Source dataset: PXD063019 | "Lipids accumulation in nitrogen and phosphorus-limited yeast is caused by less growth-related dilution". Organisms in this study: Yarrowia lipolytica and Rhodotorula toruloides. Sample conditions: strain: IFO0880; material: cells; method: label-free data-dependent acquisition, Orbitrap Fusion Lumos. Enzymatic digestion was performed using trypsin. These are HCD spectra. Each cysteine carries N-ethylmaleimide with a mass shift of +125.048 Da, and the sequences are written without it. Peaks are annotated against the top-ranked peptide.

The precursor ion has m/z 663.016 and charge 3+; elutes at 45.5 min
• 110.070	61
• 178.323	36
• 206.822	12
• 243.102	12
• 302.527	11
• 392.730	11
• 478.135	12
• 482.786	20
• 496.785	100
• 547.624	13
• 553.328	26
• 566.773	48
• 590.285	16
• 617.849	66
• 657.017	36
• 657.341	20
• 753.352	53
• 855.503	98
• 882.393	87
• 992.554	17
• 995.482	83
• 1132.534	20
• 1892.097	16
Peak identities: imm(H) = 110.070, b10++ = 496.785, b11++ = 553.328, y9++ = 566.773, y5 = 590.285, b12++ = 617.849, parent-H2O+++ = 657.017, parent-NH3+++ = 657.341, y6 = 753.352, b9 = 855.503, y7 = 882.393, b10 = 992.554, y8 = 995.482, y9 = 1132.534
Proposed sequence: ARGITIATAHLEYETANR
Match confidence: 0.90
Modifications: none | Chemical formula: C85H139N27O28 | Monoisotopic mass: 1986.0283 Da | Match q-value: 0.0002 | Measured neutral mass: 1986.026 Da | Residues the ladder does not order: A1-A9, E14-R18